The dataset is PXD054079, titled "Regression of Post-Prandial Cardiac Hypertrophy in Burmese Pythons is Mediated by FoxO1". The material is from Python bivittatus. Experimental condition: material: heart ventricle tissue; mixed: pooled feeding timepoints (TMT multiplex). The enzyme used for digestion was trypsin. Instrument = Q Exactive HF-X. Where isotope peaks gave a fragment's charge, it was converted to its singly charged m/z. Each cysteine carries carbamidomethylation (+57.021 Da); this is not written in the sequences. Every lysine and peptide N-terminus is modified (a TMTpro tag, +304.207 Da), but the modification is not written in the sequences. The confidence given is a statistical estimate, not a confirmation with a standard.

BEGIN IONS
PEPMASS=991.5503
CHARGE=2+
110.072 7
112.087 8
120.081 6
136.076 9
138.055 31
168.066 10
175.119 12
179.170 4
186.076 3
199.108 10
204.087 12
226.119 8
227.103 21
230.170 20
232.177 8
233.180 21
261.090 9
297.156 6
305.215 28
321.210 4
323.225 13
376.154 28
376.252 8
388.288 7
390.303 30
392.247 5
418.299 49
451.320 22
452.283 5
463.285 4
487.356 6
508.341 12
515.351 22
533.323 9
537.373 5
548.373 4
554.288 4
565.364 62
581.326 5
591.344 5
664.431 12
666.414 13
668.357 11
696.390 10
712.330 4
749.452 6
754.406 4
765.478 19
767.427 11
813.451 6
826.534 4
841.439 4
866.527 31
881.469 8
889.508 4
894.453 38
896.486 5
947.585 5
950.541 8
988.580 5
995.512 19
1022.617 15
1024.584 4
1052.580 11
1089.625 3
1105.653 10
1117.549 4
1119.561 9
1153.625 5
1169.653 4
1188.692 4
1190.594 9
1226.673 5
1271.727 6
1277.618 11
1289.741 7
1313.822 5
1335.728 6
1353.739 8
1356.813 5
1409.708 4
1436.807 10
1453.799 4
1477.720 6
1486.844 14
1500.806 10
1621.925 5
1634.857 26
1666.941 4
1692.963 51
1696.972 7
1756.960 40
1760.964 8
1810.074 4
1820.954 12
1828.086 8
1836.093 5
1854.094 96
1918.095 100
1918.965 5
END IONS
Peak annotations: y1 = 451.32, y2 = 508.34, y4 = 664.43, y5 = 765.48, y6 = 866.53, y8 = 1022.62, y9 = 1169.65, b1 = 418.30, b2 = 565.36, b3 = 666.41, b4 = 813.45, y7-H2O = 947.59, y9-CH4SO = 1105.65, y11-CH4SO = 1353.74, y12-CH4SO = 1500.81, b4-CH4SO = 749.45, b5-CH4SO = 896.49, b7-CH4SO = 1052.58, b8-CH4SO = 1153.63, a1 = 390.30, a2 = 537.37, Imm-F = 120.08, intact tag = 305.22
Rank 1: IFTM(ox)M(ox)GVTTVGGK (prob. 0.99)
Elemental formula: C75[13C]14H150N16[15N]4O25S2
Monoisotopic mass: 1981.0874 Da
Precursor error: -0.7 ppm
Matched intensity: 28%
Bond coverage: 10 of 12
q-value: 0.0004